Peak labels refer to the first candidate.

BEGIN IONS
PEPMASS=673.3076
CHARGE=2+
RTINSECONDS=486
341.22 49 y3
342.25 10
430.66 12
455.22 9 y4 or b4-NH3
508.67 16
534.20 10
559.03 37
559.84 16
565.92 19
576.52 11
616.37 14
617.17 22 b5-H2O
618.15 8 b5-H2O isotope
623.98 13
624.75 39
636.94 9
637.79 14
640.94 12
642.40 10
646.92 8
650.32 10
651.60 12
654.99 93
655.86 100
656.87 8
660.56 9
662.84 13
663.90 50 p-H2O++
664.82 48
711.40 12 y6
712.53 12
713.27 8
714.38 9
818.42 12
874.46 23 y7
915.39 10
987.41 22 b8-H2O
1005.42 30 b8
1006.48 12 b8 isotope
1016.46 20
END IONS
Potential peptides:
#1 EDQVM(diox)QQNPPK, low, 40%

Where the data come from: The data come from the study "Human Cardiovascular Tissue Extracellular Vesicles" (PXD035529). The study characterises the proteome of tissue-entrapped extracellular vesicles from human cardiovascular tissues to understand their role in vascular and valvular calcification. Vesicles were isolated from carotid arteries (endarterectomy tissue) and aortic valves, both normal and diseased, by enzymatic digestion, serial ultracentrifugation and density-gradient separation. Sample details: organism: Homo sapiens; material: carotid artery tissue extracellular vesicles. The protease here was trypsin. The fragmentation method was CID, and the measurements were made on Orbitrap Fusion Lumos. Expect fragment mass errors of up to 0.5 m/z.